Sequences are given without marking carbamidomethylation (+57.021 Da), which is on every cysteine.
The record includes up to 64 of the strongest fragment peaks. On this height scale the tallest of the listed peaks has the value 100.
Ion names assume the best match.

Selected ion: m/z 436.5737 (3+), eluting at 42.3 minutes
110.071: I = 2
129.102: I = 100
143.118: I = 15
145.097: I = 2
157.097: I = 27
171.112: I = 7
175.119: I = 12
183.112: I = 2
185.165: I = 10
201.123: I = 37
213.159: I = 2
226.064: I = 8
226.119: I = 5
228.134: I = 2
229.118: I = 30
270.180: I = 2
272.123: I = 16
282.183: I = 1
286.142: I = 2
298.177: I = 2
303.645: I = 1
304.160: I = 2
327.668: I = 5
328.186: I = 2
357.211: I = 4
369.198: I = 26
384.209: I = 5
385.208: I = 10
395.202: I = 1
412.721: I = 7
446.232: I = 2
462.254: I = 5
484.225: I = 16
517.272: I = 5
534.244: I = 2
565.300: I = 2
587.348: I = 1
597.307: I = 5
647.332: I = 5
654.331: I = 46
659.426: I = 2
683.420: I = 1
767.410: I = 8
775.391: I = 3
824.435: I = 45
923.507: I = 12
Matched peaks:
- 175.119: y1 +R
- 369.198: y3 +GH
- 484.225: y4 +D
- 597.307: y5 +L
- 654.331: y6 +G
- 327.668: y6^2
- 767.410: y7 +L
- 384.209: y7^2
- 824.435: y8 +G
- 412.721: y8^2
- 923.507: y9 +V
- 462.254: y9^2
- 157.097: b2 +GV
- 272.123: b3 +D
- 385.208: b4 +L
- 129.102: a2
- 357.211: a4
- 143.118: internal GL-28
- 171.112: internal GL
- 185.165: internal LV-28
- 201.123: internal DL-28
- 213.159: internal LV
- 228.134: internal GLG
- 229.118: internal DL
- 270.180: internal LVG
- 328.186: internal VDL
- 110.071: imm H
Best hit: GVDLVGLGLDGHR (confidence 99%)
Modified residues: none; Share of listed intensity explained: 90%; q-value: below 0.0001; Protein: Metal ABC transporter ATPase (RAM_44630, A0A9R0P6T8); Protein positions: 99-111; Protein's organism: Amycolatopsis mediterranei

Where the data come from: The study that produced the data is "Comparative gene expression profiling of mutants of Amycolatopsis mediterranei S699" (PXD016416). Species sampled: Amycolatopsis mediterranei S699. Sample conditions: material: cells. Proteolytic enzyme: trypsin. Instrument for these spectra: Q Exactive.